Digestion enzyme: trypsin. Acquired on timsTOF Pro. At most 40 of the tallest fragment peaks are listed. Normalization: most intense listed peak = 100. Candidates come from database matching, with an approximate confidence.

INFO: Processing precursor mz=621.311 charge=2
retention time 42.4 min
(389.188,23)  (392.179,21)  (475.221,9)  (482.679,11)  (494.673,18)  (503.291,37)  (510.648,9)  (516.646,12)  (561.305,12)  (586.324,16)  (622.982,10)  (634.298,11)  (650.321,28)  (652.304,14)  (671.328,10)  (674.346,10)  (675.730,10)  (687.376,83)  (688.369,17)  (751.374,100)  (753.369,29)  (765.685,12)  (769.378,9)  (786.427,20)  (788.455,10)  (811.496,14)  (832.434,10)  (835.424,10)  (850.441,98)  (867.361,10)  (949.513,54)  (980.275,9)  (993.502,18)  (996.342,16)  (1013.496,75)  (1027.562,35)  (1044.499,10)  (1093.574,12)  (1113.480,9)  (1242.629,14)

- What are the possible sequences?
  DIYVTM(ox)GGLTR
Reliability: 0.99
Other candidates: nothing close

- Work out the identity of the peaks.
  392.179 -> b3, 503.291 -> y5, 586.324 -> y6-64, 650.321 -> y6, 687.376 -> y7-64, 751.374 -> y7, 832.434 -> y8-18, 850.441 -> y8, 1013.496 -> y9